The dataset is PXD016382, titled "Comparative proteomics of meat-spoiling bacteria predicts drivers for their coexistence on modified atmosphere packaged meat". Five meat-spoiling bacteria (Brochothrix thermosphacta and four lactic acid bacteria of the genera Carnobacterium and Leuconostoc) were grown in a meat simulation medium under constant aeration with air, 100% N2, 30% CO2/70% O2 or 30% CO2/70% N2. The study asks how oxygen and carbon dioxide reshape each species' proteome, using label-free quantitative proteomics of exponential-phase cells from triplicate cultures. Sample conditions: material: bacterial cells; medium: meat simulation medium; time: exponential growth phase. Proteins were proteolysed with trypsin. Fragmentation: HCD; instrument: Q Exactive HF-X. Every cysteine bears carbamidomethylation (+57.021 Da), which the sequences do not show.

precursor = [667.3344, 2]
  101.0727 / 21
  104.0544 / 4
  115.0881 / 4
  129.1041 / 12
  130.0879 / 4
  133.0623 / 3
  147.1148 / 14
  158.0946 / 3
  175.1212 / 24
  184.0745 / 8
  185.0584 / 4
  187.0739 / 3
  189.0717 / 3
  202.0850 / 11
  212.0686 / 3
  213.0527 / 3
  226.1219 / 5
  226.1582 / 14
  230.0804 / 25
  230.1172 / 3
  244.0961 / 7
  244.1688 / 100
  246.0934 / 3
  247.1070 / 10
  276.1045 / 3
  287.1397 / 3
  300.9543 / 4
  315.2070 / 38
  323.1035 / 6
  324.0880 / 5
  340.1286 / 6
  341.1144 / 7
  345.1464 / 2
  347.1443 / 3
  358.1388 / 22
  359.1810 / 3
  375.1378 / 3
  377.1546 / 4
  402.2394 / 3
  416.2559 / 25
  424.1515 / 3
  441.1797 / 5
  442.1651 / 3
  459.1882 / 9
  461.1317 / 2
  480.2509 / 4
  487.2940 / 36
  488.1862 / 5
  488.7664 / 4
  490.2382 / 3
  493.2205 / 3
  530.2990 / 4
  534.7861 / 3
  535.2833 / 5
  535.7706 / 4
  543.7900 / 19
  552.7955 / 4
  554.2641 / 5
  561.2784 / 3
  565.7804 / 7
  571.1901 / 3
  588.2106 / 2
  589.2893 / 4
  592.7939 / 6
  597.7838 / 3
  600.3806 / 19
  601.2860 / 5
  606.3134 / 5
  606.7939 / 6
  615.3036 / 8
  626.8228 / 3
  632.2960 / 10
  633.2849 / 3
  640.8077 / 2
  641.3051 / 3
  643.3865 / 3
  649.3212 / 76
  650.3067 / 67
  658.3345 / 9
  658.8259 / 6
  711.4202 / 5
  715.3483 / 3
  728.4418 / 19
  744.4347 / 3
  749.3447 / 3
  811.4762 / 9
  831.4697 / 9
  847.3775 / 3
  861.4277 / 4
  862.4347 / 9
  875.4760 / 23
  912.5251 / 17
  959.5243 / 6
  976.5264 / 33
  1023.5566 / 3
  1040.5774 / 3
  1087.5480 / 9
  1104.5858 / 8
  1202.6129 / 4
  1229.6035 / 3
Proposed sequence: MGGEQSTIQSAPK
Match confidence: 99%
PTMs: none | Precursor mass error: +14.9 ppm | Explained intensity: 28% | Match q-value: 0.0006 | Protein match: Signal recognition particle protein (ffh, A0AAW9K3P2) | Cleavage: one end was not made by the enzyme | Order not fixed by the main ion series: none
Ion assignments: y1 147.11; y2 244.17; y3 315.21; y4 402.24; y5 530.30; y6 643.39; y7 744.43; y8 831.47; y9 959.52; y12 1202.61; b2 189.07; b3 246.09; b4 375.14; y1-H2O 129.10; y1-NH3 130.09; y2-H2O 226.16; a4 347.14; prec-NH3²⁺ 658.83; int GGE 244.10; int QSA 287.14; int EQS 345.15; imm(Q) 101.07; imm(M) 104.05